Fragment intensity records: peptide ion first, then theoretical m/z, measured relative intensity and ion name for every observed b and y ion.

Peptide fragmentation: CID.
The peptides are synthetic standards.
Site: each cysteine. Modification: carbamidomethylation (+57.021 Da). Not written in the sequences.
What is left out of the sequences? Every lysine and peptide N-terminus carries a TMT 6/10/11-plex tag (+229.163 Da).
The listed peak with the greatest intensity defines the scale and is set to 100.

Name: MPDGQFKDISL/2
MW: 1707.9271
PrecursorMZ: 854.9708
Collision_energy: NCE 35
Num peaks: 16
361.211 25 b1
458.263 3 b2
573.290 67 b3
630.312 1 b4
631.852 4 b7^2
674.869 13 y10^2
689.365 100 b8^2
745.908 33 b9^2
758.370 6 b5
789.424 43 b10^2
804.503 7 y5
905.439 3 b6
951.571 4 y6
1136.651 60 y8
1251.678 1 y9
1348.731 36 y10

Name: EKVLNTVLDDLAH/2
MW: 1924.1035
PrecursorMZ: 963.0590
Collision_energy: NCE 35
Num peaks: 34
340.198 2 y3
359.213 2 b1
442.230 2 y8^2
455.225 5 y4
499.251 2 y9^2
555.793 3 y10^2
570.252 4 y5
572.361 8 b6^2
605.327 4 y11^2
621.895 11 b7^2
678.437 10 b8^2
683.336 6 y6
716.471 5 b2
735.950 22 b9^2
782.404 10 y7
783.956 15 y12^2
793.464 61 b10^2
815.539 18 b3
850.006 40 b11^2
883.452 12 y8
885.524 100 b12^2
928.623 7 b4
997.495 7 y9
1042.666 8 b5
1110.579 6 y10
1143.714 3 b6
1209.647 4 y11
1242.782 6 b7
1355.866 5 b8
1470.893 10 b9
1566.905 2 y12
1585.920 8 b10
1699.004 7 b11
1770.041 16 b12

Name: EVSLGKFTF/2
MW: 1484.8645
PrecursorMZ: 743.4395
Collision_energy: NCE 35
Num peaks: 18
359.213 50 b1
458.281 29 b2
471.287 1 y6^2
514.803 3 y7^2
536.842 61 b6^2
545.313 28 b3
564.337 2 y8^2
610.376 52 b7^2
658.397 22 b4
660.900 100 b8^2
715.419 68 b5
771.460 7 y4
828.482 43 y5
941.566 22 y6
1028.598 56 y7
1072.677 3 b6
1127.666 37 y8
1219.745 2 b7